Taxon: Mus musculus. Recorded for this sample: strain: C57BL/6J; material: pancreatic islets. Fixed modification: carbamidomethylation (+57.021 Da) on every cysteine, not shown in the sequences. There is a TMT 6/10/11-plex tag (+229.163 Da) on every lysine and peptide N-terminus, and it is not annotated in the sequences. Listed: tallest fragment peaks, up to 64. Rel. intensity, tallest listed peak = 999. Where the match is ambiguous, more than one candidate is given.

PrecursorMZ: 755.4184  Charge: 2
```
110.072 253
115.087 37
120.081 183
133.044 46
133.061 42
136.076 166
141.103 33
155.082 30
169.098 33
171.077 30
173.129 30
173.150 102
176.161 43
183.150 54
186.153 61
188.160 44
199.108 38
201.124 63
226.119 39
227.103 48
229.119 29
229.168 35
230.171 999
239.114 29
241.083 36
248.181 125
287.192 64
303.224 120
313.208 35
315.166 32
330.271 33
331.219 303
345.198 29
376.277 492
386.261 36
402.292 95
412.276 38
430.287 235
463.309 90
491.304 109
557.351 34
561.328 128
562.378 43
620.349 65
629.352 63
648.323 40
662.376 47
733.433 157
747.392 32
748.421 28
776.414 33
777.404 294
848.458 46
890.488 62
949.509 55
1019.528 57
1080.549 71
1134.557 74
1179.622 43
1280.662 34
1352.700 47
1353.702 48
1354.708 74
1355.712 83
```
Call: LSMSQ(deam)LN(deam)EK
Posterior probability: 55%
Other candidates: LSMSQ(deam)LEN(deam)K [40%]
The order of two neighbouring residues is in doubt.
Precursor neutral mass: 1508.822 Da
Labelled peaks for the leading candidate:
230.17: whole tag
376.28: y1
402.29: a2
412.28: b2-18
430.29: b2
561.33: b3
620.35: y3
733.43: y4
777.40: b5
890.49: b6
949.51: y6
1080.55: y7
1134.56: b8